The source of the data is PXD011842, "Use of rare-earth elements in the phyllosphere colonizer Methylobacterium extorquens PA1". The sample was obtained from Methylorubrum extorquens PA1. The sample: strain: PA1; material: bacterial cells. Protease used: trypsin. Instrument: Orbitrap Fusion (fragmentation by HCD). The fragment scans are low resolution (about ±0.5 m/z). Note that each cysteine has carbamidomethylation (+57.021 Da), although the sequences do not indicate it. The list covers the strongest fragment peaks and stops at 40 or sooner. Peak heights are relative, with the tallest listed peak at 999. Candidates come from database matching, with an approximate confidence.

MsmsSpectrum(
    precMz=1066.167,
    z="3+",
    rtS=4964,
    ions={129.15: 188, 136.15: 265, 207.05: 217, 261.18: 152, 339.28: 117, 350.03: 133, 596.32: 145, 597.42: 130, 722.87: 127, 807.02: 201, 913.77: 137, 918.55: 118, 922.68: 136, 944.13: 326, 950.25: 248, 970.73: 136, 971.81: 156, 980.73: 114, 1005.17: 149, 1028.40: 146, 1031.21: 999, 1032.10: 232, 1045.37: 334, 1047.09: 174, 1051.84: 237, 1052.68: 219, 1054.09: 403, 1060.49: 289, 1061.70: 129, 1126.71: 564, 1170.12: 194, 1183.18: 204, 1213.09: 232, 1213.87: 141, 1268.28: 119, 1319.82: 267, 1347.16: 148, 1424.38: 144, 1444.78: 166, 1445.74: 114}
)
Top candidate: AYDPGTNLIYFGTGNPAPWNETMRPGDNK
Confidence: probable, 90%
Next best: none close
Elemental formula: C142H206N38O45S; Backbone bonds with an ion: 10 of 28; Observed mass: 3195.479 Da
Identified fragments: 136.15 -> Y immonium, 207.05 -> a2, 261.18 -> y2, 350.03 -> b3, 722.87 -> y12^2, 807.02 -> y14^2, 971.81 -> y18^2, 1045.37 -> y19^2, 1047.09 -> y9, 1126.71 -> y20^2, 1183.18 -> y21^2, 1347.16 -> y24^2, 1424.38 -> y26^2